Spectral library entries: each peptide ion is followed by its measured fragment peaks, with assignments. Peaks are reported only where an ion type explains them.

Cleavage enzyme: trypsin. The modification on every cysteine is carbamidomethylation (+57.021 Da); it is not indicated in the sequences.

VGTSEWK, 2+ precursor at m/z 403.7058
60.045 4 imm. S
72.081 100 imm. V
74.060 5 imm. T
84.045 3 imm. E-H2O
84.081 4 imm. K-NH3
102.055 2 imm. E
129.102 11 a2+
130.086 3 y1-NH3+
147.113 6 y1+
157.097 9 b2+
159.091 5 imm. W
199.072 1 int SE-H2O
217.082 2 int SE
258.144 3 b3+
316.167 2 y2-NH3+
318.130 1 int TSE
333.192 14 y2+
345.166 7 y6-H2O++
375.153 2 int GTSE
394.702 2 p-H2O++
444.224 2 y3-H2O+
462.237 1 y3+
549.268 4 y4+
650.314 5 y5+
689.324 7 y6-H2O+
707.336 15 y6+
Match probability: 99%

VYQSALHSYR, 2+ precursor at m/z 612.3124
86.096 25 imm. L/I
101.071 51 imm. Q
110.071 8 imm. H
136.076 100 imm. Y
175.119 9 y1+
235.144 53 a2+
263.140 8 b2+
292.129 8 int YQ
391.200 5 b3+
425.214 16 y3+
562.275 26 y4+
675.353 17 y5+
746.393 17 y6+
833.429 44 y7+
944.459 8 y8-NH3+
961.482 33 y8+
1124.536 5 y9+
Match probability: 99%